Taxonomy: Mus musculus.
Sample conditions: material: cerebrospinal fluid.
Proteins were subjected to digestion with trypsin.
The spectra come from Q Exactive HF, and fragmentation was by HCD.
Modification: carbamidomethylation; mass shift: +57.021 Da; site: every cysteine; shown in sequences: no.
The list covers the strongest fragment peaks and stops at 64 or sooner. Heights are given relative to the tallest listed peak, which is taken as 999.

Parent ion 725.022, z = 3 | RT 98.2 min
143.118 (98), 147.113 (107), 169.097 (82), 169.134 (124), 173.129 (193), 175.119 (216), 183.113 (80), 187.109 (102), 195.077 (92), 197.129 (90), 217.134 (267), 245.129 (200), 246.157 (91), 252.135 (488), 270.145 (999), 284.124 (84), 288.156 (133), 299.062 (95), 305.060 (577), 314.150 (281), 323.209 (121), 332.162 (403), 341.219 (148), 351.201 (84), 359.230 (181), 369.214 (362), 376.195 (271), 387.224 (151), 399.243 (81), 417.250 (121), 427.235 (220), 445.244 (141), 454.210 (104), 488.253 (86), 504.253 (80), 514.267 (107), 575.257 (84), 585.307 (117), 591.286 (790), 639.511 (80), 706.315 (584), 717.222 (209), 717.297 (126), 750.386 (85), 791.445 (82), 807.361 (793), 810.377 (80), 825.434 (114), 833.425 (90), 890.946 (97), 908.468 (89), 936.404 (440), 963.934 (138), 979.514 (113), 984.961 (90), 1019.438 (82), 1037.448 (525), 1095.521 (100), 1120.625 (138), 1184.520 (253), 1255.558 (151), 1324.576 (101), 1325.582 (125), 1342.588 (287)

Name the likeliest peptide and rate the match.
VSTVPFSISAFTETDSQSNR
P(correct): 0.99
Other possibilities: none found

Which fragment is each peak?
175.119,y1+
376.195,y3+
504.253,y4+
591.286,y5+
706.315,y6+
807.361,y7+
936.404,y8+
1037.448,y9+
1184.520,y10+
1255.558,y11+
1342.588,y12+
187.109,b2+
288.156,b3+
387.224,b4+
1019.438,y9-H2O+
1324.576,y12-H2O+
169.097,b2-H2O+
270.145,b3-H2O+
369.214,b4-H2O+
359.230,a4+
169.134,int VP-CO
197.129,int VP
217.134,int PF-CO
245.129,int PF
314.150,int PFS-H2O
332.162,int PFS
445.244,int TVPF
1325.582,y12-H2O+ isotope

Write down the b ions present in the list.
b2, b3 and b4.

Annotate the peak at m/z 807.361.
It is y7+ at m/z 807.361: the last 7 residues (TDSQSNR), charge 1+.

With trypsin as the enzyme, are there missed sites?
No, none.

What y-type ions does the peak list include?
y1, y3, y4, y5, y6, y7, y8, y9, y10, y11 and y12.